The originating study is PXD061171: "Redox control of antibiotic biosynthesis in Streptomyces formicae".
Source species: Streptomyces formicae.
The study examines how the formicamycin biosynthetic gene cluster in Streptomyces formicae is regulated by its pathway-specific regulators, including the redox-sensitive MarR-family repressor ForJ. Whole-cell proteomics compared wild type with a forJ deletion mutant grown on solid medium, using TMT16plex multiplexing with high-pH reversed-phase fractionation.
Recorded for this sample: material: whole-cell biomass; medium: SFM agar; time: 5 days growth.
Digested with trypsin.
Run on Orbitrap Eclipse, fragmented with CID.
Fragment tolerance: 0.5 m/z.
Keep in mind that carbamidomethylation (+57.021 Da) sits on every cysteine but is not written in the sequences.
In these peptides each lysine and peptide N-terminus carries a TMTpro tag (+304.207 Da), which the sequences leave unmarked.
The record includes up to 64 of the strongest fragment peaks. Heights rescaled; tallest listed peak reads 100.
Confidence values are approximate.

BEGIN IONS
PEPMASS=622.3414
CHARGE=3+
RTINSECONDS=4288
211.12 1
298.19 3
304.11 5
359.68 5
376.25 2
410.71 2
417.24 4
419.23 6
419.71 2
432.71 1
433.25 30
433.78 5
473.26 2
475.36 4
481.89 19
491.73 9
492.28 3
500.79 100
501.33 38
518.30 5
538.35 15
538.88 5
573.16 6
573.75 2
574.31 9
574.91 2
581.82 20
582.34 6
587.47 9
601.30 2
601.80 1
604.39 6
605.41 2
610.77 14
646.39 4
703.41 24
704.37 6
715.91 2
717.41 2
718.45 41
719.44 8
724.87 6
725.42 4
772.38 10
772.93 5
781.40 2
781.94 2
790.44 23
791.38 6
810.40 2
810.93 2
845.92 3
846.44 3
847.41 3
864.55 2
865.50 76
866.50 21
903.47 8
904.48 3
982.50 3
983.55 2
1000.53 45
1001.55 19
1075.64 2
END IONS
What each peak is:
- y2 +ER, 304.11
- y3 +L, 417.24
- y4 +T, 518.30
- y5 +Q, 646.39
- y6 +G, 703.41
- y7 +S, 790.44
- y8 +I, 903.47
- y9 +P, 1000.53
- y9(2+), 500.79
- y10(2+) +F, 574.31
- b1 +A, 376.25
- b2 +V, 475.36
- b3 +E, 604.39
- b4 +N, 718.45
- b5 +F, 865.50
- b5(2+), 433.25
- b6(2+) +P, 481.89
- b7 +I, 1075.64
- b7(2+), 538.35
- b8(2+) +S, 581.82
- b9(2+) +G, 610.77
- b11(2+) +QT, 724.87
- b12(2+) +L, 781.40
- b13(2+) +E, 845.92
- y9-H2O(2+), 491.73
- b5-H2O, 847.41
- y7-H2O or b12-H2O(2+), 772.38
- b3+i, 605.41
- y6+i, 704.37
- b4+i, 719.44
- y7+i, 791.38
- b5+i, 866.50
- y8+i, 904.48
- y9+i, 1001.55
Peptide matches:
1. AVENFPISGQTLER (0.99)
PTMs: only the fixed ones; Theoretical neutral mass: 1864.0015 Da; Matched intensity: 81%; Protein: Fumarate hydratase class II (fumC, A0A291QF94); Taxon: Streptomyces formicae; Measured neutral mass: 1864.002 Da; Order taken from the database: none